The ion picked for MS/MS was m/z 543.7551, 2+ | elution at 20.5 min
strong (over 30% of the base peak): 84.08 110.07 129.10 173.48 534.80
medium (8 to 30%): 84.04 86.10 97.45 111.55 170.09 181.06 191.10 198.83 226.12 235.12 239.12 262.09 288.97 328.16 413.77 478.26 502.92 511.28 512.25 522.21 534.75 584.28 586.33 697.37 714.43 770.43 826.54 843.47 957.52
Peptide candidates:
- NM[Oxidation]QLQQHTA (prob. 99%)
Mods: oxidation on M2
Formula: C43H71N15O16S
Calculated monoisotopic mass: 1085.4924 Da
Matched intensity: 27%
Backbone bonds with an ion: 5 of 8
From protein: Muscleblind-like protein 1 (MBNL1, Q9NR56)
Residues whose order the peaks leave open: N1-M2, T8-A9
Peak labels: {"191.10": "y2", "328.16": "y3", "584.28": "y5", "697.37": "y6", "262.09": "b2", "534.75": "prec-H2O++", "84.04": "imm Q-NH3", "86.10": "imm L/I", "110.07": "imm H"}

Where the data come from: The sample originates from Homo sapiens. Conditions of this sample: run type: fraction series; strain: SK-N-MC expressing HLA-A*02:01; material: cells; health: Ewing sarcoma; treatment: interferon gamma; dose: 100 IU/mL; time: 24 h; extract: HLA class I peptides (bb7.2 immunoprecipitation); fraction: 10. The peptides were not produced by a protease digestion step. Recorded with HCD fragmentation (instrument: Orbitrap Fusion).